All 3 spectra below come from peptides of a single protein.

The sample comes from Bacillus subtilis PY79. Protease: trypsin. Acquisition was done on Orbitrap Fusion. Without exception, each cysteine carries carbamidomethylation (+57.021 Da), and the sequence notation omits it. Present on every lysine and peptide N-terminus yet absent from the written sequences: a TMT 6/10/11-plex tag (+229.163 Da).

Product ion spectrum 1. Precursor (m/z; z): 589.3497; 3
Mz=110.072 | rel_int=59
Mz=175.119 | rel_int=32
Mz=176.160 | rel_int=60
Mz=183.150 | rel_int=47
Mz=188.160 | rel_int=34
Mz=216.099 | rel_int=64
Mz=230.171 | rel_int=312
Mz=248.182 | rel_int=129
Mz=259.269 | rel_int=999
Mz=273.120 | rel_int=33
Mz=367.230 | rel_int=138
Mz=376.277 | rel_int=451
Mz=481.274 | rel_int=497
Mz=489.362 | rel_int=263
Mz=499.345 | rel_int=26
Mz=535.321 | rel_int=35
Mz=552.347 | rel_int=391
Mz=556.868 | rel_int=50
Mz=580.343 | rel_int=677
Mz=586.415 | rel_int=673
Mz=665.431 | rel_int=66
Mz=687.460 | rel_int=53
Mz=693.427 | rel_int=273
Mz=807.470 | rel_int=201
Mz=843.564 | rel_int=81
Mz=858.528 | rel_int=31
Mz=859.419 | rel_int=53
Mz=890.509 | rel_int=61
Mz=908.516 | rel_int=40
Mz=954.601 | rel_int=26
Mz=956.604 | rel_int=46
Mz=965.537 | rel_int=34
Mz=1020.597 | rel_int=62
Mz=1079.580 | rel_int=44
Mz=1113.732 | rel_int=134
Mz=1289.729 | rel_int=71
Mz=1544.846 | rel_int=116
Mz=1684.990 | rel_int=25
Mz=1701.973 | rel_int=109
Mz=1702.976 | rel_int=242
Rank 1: HNVINTGNTPLK - 99%
Peak annotations:
| m/z | ion |
|---|---|
| 376.277 | y1 |
| 489.362 | y2 |
| 586.415 | y3 |
| 687.460 | y4 |
| 858.528 | y6 |
| 367.230 | b1 |
| 481.274 | b2 |
| 580.343 | b3 |
| 693.427 | b4 |
| 807.470 | b5 |
| 908.516 | b6 |
| 965.537 | b7 |
| 1079.580 | b8 |
| 890.509 | b6-H2O |
| 552.347 | a3 |
| 665.431 | a4 |
| 216.099 | int. NT |
| 273.120 | int. NTG |
| 110.072 | imm. H |
| 230.171 | whole tag |

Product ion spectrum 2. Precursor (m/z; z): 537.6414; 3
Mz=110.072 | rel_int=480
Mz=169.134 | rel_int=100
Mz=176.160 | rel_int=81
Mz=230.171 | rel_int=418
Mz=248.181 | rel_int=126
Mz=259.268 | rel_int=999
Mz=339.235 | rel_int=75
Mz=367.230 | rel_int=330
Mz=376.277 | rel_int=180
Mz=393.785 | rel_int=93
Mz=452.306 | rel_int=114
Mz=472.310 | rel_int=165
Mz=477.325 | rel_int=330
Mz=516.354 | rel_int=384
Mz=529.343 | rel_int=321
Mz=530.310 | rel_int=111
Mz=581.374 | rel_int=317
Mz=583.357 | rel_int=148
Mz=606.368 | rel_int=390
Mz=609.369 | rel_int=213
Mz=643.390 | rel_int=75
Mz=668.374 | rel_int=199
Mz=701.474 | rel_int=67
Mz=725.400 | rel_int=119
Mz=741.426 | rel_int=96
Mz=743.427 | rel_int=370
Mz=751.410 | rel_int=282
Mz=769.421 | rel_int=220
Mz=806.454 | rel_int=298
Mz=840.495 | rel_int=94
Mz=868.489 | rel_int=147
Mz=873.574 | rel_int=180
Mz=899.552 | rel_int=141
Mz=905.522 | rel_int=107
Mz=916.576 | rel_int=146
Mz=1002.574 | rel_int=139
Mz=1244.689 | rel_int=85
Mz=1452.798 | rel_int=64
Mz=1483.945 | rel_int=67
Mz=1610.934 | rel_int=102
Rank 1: HPFGTVHETK - 99%
Peak annotations:
| m/z | ion |
|---|---|
| 376.277 | y1 |
| 477.325 | y2 |
| 606.368 | y3 |
| 743.427 | y4 |
| 1244.689 | y9 |
| 367.230 | b1 |
| 668.374 | b4 |
| 769.421 | b5 |
| 868.489 | b6 |
| 751.410 | b5-H2O |
| 339.235 | a1 |
| 583.357 | a3 |
| 741.426 | a5 |
| 840.495 | a6 |
| 110.072 | imm. H |
| 230.171 | whole tag |

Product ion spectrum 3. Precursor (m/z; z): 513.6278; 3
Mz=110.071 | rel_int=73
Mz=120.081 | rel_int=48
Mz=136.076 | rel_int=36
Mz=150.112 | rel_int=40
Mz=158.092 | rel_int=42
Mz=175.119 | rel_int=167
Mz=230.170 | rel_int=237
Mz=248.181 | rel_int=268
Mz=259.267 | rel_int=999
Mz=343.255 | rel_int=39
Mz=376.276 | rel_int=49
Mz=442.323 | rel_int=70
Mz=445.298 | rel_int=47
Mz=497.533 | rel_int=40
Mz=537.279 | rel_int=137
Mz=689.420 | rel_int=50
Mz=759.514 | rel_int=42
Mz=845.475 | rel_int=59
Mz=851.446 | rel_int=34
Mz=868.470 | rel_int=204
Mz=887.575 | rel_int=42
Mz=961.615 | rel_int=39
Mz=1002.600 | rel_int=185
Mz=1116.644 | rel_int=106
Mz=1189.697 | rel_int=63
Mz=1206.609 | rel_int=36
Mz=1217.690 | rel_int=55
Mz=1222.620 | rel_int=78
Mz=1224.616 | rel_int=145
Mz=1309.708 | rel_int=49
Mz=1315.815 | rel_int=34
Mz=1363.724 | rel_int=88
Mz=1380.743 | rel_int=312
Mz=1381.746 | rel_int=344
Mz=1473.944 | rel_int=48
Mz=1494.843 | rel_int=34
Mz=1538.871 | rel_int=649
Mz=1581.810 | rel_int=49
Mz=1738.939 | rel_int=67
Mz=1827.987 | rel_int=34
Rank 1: ATKQN[+0.9840]NTFR - 98%
Peak annotations:
| m/z | ion |
|---|---|
| 175.119 | y1 |
| 537.279 | y4 |
| 759.514 | b3 |
| 887.575 | b4 |
| 1002.600 | b5 |
| 1116.644 | b6 |
| 1217.690 | b7 |
| 158.092 | y1-NH3 |
| 1189.697 | a7 |
| 1538.871 | p |
| 120.081 | imm. F |
| 230.170 | whole tag |

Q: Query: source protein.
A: Uncharacterized protein YrkC (yrkC, P54430).

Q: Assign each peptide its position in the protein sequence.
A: ATKQNNTFR (68-76), HNVINTGNTPLK (148-159), HPFGTVHETK (169-178).

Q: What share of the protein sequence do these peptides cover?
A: Coverage = 31/186 residues = 17%.